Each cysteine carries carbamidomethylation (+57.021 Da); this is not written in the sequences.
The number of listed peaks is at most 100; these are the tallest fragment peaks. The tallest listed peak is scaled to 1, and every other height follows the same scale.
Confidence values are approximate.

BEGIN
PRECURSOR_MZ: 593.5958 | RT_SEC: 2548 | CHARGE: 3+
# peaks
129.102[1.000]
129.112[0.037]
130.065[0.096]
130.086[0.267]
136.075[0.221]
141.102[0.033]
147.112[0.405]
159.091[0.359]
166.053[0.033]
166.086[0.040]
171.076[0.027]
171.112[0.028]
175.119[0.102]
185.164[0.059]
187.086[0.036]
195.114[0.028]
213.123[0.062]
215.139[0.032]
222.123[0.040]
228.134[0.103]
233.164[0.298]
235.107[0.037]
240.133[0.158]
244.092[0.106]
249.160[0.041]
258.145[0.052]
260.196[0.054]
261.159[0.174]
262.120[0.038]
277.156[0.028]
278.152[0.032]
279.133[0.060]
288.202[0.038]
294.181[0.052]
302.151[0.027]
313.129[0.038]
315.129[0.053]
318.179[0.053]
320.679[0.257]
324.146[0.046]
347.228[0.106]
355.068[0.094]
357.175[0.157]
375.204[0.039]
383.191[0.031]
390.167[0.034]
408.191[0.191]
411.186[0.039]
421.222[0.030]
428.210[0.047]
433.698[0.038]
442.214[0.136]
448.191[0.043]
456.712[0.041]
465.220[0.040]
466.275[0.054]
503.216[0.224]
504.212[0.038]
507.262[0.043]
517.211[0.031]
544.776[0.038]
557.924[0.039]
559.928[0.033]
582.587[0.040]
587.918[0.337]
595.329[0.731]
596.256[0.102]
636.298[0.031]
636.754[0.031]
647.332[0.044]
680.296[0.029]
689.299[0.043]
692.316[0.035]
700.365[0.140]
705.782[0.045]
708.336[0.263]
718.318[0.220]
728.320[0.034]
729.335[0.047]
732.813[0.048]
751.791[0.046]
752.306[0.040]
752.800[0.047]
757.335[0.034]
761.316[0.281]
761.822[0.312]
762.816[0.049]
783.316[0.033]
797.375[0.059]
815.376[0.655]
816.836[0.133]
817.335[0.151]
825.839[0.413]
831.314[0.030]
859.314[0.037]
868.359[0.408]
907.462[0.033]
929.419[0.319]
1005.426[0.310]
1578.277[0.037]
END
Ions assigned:
y1-H2O	129.102
y1-NH3	130.086
y1	147.112
immonium W	159.091
b2-H2O	240.133
b2	258.145
y2	260.196
y3	347.228
y8 2+	503.216
y4	507.262
parent-NH3 3+	587.918
y9 2+	596.256
b10 2+	636.754
y10-H2O 2+	680.296
y10 2+	689.299
y6	708.336
y11 2+	732.813
b12-NH3 2+	751.791
y12-H2O 2+	752.306
y12-NH3 2+	752.800
b6-NH3	757.335
y12 2+	761.316
y12 2+ iso1	761.822
b13 2+	816.836
y13-NH3 2+	817.335
y13 2+	825.839
y7	868.359
y8	1005.426
Assignment: KEGSWWHCNSCSLK
Est. probability: 99%
Theoretical neutral mass: 1777.7665 Da; Matched intensity: 48%; Protein: E3 SUMO-protein ligase RanBP2 (RANBP2, P49792); Protein positions: 1351-1364; Organism: Homo sapiens; Observed mass: 1777.766 Da

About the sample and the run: The sample under study is from Homo sapiens. Conditions of this sample: strain: K562; treatment: none (nuclear proteome); extract: nuclear extract, FASP digest; method: label-free, SAX fractionation; fraction: SAX pH 6. Proteolysis: trypsin. For these spectra the fragmentation method was HCD.